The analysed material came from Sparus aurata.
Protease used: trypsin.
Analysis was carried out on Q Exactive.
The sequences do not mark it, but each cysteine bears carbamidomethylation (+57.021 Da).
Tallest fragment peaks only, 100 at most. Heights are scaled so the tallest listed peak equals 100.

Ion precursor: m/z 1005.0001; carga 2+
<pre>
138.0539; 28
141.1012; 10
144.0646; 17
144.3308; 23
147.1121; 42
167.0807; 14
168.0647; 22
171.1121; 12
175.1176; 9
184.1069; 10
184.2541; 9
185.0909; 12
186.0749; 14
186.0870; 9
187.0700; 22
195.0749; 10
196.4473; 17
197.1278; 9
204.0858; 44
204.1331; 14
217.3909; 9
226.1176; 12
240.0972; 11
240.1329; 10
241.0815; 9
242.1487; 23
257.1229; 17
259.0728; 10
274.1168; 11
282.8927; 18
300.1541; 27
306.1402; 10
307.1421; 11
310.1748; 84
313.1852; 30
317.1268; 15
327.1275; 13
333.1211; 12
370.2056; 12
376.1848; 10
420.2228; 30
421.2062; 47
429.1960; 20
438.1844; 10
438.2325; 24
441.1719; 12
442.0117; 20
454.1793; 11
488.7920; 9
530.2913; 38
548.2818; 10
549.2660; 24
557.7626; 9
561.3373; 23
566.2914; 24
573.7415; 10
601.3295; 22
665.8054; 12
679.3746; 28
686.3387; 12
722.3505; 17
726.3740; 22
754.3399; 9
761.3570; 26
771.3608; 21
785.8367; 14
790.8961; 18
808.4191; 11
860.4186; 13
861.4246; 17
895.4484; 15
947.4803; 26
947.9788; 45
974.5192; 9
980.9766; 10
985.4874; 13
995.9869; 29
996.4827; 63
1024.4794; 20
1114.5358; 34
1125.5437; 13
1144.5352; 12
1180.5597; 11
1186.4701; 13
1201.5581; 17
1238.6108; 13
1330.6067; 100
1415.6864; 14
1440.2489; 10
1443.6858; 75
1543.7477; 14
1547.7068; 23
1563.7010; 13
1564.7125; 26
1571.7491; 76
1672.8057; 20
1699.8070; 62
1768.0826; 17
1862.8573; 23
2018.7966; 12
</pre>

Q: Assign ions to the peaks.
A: y1 = 147.11 | b2 = 187.07 | internal LQ = 242.15 | internal QQ = 257.12 | b3 = 300.15 | y2 = 310.17 | internal LQQ = 370.21 | y3-H2O = 420.22 | y3-NH3 = 421.21 | b4 = 429.20 | y3 = 438.23 | y4-H2O = 548.28 | y4-NH3 = 549.27 | b10^2+ = 557.76 | y4 = 566.29 | b12^2+ = 665.81 | y5 = 679.37 | b13^2+ = 722.35 | y12^2+ = 726.37 | b7-NH3 = 754.34 | b7 = 771.36 | y13^2+ = 790.90 | y6 = 808.42 | y7 = 895.45 | y16^2+ = 947.48 | y16^2+ 13C = 947.98 | b9 = 985.49 | parent-H2O^2+ = 995.99 | parent-NH3^2+ = 996.48 | y8 = 1024.48 | b10 = 1114.54 | y9 = 1125.54 | b11 = 1201.56 | y10 = 1238.61 | b12 = 1330.61 | a13 = 1415.69 | b13 = 1443.69 | a14 = 1543.75 | b14 = 1571.75 | b15 = 1699.81 | b16 = 1862.86

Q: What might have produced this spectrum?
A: DALEEGRLTESELQQYK
Match confidence: probable

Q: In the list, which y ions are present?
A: y1, y2, y3, y4, y5, y6, y7, y8, y9, y10, y12, y13 and y16.